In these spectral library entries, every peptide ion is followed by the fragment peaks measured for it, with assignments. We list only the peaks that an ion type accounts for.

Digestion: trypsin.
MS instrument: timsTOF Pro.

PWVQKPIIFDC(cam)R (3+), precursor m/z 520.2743
    mass = 256.140 intensity = 14 ion = a2
    mass = 284.135 intensity = 49 ion = b2
    mass = 311.667 intensity = 18 ion = b5-NH3++
    mass = 318.119 intensity = 20 ion = y2-NH3
    mass = 335.146 intensity = 57 ion = y2
    mass = 383.203 intensity = 33 ion = b3
    mass = 414.206 intensity = 11 ion = WVQ internal
    mass = 433.144 intensity = 12 ion = y3-NH3
    mass = 450.171 intensity = 23 ion = y3
    mass = 493.250 intensity = 15 ion = b4-H2O
    mass = 511.255 intensity = 10 ion = b4
    mass = 580.210 intensity = 15 ion = y4-NH3
    mass = 586.320 intensity = 9 ion = PIIFD internal
    mass = 597.238 intensity = 42 ion = y4
    mass = 604.320 intensity = 9 ion = b10-NH3++
    mass = 621.347 intensity = 10 ion = b5-H2O
    mass = 639.349 intensity = 15 ion = b5
    mass = 710.318 intensity = 79 ion = y5
    mass = 805.386 intensity = 10 ion = y6-H2O
    mass = 823.404 intensity = 25 ion = y6
    mass = 920.456 intensity = 100 ion = y7
Chance of being right: 0.99

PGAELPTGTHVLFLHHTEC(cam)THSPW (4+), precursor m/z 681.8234
    mass = 302.147 intensity = 100 ion = y2
    mass = 355.158 intensity = 38 ion = b4
    mass = 389.181 intensity = 26 ion = y3
    mass = 440.244 intensity = 14 ion = a5
    mass = 450.227 intensity = 6 ion = b5-H2O
    mass = 468.238 intensity = 40 ion = b5
    mass = 481.235 intensity = 15 ion = b10++
    mass = 494.228 intensity = 11 ion = PTGTH internal
    mass = 511.298 intensity = 7 ion = LFLH internal
    mass = 526.237 intensity = 9 ion = y4
    mass = 528.183 intensity = 6 ion = HTEC(cam) internal
    mass = 530.766 intensity = 31 ion = b11++
    mass = 577.733 intensity = 10 ion = y9++
    mass = 587.313 intensity = 7 ion = b12++
    mass = 603.646 intensity = 9 ion = b17+++
    mass = 646.656 intensity = 9 ion = b18+++
    mass = 660.844 intensity = 14 ion = b13++
    mass = 666.344 intensity = 7 ion = b7
    mass = 677.320 intensity = 23 ion = parent-H2O++++
    mass = 677.572 intensity = 24 ion = parent-NH3++++
    mass = 677.819 intensity = 29 ion = parent-NH3++++ iso1
    mass = 717.390 intensity = 7 ion = b14++
    mass = 723.363 intensity = 7 ion = b8
    mass = 753.018 intensity = 13 ion = y19+++
    mass = 753.351 intensity = 27 ion = y19+++ iso1
    mass = 785.917 intensity = 10 ion = b15++
    mass = 787.318 intensity = 9 ion = y6
    mass = 806.399 intensity = 12 ion = b9-H2O
    mass = 808.378 intensity = 20 ion = b22+++
    mass = 824.407 intensity = 9 ion = b9
    mass = 832.878 intensity = 13 ion = y13++
    mass = 833.379 intensity = 19 ion = y13++ iso1
    mass = 854.440 intensity = 10 ion = b16++
    mass = 857.405 intensity = 11 ion = y22+++
    mass = 876.409 intensity = 12 ion = y23+++
    mass = 882.411 intensity = 20 ion = y14++
    mass = 916.353 intensity = 7 ion = y7
    mass = 917.354 intensity = 7 ion = y7 iso1
    mass = 961.464 intensity = 18 ion = b10
    mass = 999.389 intensity = 21 ion = y8-H2O
    mass = 1017.401 intensity = 26 ion = y8
    mass = 1129.025 intensity = 33 ion = y19++
    mass = 1154.458 intensity = 10 ion = y9
Chance of being right: 0.99